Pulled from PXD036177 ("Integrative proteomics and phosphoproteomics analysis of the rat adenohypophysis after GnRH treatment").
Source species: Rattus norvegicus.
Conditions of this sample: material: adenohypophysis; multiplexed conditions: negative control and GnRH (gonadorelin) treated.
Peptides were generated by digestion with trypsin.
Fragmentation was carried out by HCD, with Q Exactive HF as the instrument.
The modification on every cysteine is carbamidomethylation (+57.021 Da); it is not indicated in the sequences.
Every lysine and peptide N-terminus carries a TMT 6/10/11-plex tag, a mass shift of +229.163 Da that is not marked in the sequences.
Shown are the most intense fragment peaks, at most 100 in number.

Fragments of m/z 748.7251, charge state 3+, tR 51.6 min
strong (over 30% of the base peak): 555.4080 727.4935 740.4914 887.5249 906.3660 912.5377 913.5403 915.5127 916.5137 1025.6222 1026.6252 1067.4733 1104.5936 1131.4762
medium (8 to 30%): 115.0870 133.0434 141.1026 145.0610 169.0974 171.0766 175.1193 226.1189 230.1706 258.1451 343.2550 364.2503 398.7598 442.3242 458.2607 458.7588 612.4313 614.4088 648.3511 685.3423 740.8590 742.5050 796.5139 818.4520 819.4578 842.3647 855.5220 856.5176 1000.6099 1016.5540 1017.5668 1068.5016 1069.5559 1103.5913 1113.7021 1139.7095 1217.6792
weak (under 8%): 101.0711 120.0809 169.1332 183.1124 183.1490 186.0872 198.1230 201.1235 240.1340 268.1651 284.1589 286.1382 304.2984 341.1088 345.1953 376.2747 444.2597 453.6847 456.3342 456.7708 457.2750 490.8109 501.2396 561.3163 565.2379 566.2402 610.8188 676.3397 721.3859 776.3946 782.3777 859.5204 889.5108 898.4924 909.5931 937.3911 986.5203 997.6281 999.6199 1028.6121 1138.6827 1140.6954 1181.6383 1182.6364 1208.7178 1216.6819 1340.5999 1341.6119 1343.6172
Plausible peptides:
1. LLSALCILPQPEDM(ox)NER, 99%
Chemical formula: C93[13C]4H163N24[15N]O31S2; Theoretical neutral mass: 2243.1493 Da; Precursor mass error: +1.9 ppm; Share of listed intensity explained: 26%; Bond coverage: 10 of 16; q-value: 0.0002; Observed mass: 2243.153 Da
Peak identities: 887.5249 b(6); 1067.4733 y(9)-CH4SO; 1131.4762 y(9); 906.3660 y(7); 727.4935 b(5); 614.4088 b(4); 133.0434 C(cam) immonium; 1000.6099 b(7); 175.1193 y(1); 842.3647 y(7)-CH4SO; 230.1706 tag ion; 1113.7021 b(8); 343.2550 b(1); 566.2402 y(9)^2; 101.0711 Q immonium; 565.2379 y(4); 453.6847 y(7)^2; 501.2396 y(4)-CH4SO; 456.3342 b(2)